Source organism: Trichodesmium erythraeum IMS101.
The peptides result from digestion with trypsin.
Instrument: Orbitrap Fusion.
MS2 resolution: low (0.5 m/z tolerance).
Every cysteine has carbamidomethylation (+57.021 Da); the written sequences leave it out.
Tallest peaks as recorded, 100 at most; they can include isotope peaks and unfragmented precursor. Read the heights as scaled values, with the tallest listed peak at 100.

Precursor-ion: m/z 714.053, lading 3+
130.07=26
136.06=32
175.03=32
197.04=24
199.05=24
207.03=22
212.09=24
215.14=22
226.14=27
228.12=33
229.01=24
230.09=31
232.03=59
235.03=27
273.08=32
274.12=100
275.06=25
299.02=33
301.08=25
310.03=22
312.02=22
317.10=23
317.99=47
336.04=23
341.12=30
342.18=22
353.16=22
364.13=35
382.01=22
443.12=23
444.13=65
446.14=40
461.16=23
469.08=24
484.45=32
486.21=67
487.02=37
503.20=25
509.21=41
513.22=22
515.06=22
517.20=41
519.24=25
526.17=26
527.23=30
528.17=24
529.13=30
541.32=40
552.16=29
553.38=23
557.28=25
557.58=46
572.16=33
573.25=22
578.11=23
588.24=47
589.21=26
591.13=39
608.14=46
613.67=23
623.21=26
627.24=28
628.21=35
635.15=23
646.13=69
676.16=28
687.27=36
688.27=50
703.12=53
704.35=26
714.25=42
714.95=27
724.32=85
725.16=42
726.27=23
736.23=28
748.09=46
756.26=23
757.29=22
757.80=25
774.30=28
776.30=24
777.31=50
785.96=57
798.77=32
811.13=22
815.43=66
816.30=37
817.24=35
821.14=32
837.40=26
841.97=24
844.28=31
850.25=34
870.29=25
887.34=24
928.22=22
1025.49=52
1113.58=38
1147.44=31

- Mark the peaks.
  y(1) +R 175.03 | y(2) +G 232.03 | y(4) +VD 446.14 | y(5) +A 517.20 | y(6) +A 588.24 | y(7) +V 687.27 | y(8) +Q 815.43 | y(10) +PI 1025.49 | y(10)++ 513.22 | y(11)++ +S 557.28 | y(12)++ +N 613.67 | b(3) +FTD 364.13 | b(5) +LN 591.13 | b(14)++ 777.31 | a(3) 336.04 | y(8) 13C 816.30

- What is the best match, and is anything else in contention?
    FTDLNLIPNSPIQVAAVDGR 0.99

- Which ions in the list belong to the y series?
  y1, y2, y4, y5, y6, y7, y8, y10, y11 and y12.

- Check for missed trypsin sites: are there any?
  Missed cleavages: none.

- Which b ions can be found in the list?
  b3, b5 and b14.

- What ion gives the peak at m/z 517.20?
  The ion observed at m/z 517.20 is y(5). It represents the last 5 residues (AVDGR), charge 1+.